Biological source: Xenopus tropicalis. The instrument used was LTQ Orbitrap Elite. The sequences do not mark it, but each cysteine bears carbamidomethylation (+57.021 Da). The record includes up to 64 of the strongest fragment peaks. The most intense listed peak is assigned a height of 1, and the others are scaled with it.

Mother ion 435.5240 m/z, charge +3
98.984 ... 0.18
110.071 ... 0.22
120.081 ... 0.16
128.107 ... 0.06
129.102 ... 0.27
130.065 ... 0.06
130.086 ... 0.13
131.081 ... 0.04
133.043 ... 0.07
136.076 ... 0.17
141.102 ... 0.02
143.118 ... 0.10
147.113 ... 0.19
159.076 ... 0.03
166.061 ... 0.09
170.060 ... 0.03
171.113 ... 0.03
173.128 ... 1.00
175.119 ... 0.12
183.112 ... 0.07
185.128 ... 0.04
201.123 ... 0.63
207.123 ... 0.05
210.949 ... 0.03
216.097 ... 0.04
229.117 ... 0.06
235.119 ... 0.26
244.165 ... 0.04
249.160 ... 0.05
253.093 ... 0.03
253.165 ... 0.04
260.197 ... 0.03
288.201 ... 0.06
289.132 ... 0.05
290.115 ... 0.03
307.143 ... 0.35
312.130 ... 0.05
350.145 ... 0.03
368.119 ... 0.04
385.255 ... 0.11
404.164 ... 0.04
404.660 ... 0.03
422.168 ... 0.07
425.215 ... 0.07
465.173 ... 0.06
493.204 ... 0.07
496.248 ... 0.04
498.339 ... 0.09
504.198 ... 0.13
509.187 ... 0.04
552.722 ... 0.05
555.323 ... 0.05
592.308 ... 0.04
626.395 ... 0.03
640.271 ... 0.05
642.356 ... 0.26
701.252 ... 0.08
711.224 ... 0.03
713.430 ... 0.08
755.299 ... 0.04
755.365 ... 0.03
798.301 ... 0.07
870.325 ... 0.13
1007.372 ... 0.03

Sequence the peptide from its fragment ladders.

The precursor at m/z 435.5240, charge 3+, has a neutral mass of 1303.550 Da.

Stepping through the y ions from the C-terminus, beginning from water plus a proton (19.018):
y1 147.113: +128.095 = K
y2 307.143: +160.030 = C(+57.02)
y3 422.168: +115.025 = D
y4 493.204: +71.036 = A
y5 640.271: +147.067 = F
y6 755.299: +115.028 = D
y7 870.325: +115.026 = D
y8 1007.372: +137.047 = H
Spacing between the final y ion and MH+: 297.19 = an unread stretch

These singly charged ions give only part of the sequence: {297.19}HDDFADCK.

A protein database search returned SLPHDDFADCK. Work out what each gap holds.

SLP accounts for the 297.19 gap (calc. 297.169).
The peptide's calculated mass is 1303.550 Da.

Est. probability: 99%
Peak labels: 173.128 a2; 201.123 b2; 307.143 y2; 129.102 y1-H2O; 235.119 internal PH; 110.071 H immonium; 147.113 y1; 120.081 F immonium; 130.086 y1-NH3; 870.325 y7; 504.198 y8++; 422.168 y3; 183.112 b2-H2O; 493.204 y4; 133.043 C(cam) immonium; 465.173 internal PHDD; 289.132 y2-H2O; 207.123 internal PH-CO; 552.722 y9++; 640.271 y5; 312.130 y5-NH3++; 368.119 internal HDD; 755.299 y6; 404.164 y3-H2O; 253.093 internal HD; 290.115 y2-NH3; 350.145 internal PHD; 1007.372 y8